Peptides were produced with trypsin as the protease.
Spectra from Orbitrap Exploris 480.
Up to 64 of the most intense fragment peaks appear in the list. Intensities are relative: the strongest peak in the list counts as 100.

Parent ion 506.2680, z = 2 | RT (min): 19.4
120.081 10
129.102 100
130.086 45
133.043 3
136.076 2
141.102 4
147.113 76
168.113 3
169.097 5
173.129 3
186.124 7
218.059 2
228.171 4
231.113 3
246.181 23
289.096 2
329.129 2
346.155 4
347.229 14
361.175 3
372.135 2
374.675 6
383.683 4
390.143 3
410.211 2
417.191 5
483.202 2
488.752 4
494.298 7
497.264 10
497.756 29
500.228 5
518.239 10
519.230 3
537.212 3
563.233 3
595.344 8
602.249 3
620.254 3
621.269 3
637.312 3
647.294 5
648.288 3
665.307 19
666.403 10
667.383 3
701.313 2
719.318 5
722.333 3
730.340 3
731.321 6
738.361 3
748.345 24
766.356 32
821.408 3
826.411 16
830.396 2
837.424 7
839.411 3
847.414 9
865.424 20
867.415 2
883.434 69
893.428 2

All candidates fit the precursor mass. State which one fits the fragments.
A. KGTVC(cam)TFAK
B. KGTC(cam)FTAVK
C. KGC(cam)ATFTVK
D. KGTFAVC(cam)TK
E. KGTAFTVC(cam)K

C, which is KGC(cam)ATFTVK.

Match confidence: very high
What each peak is: 120.081: imm(F) | 129.102: y1-H2O | 130.086: y1-NH3 | 133.043: imm(C(cam)) | 147.113: y1 | 168.113: b2-H2O | 169.097: b2-NH3 | 186.124: b2 | 218.059: int. GC(cam) | 228.171: y2-H2O | 246.181: y2 | 289.096: int. GC(cam)A | 329.129: b3-NH3 | 346.155: b3 | 347.229: y3 | 374.675: b7-H2O++ | 383.683: b7++ | 390.143: int. GC(cam)AT | 417.191: b4 | 494.298: y4 | 497.264: p-H2O++ | 497.756: p-NH3++ | 500.228: b5-H2O | 518.239: b5 | 595.344: y5 | 637.312: a6 | 647.294: b6-H2O | 665.307: b6 | 738.361: a7 | 748.345: b7-H2O | 766.356: b7 | 826.411: y7 | 837.424: a8 | 847.414: b8-H2O | 865.424: b8 | 883.434: y8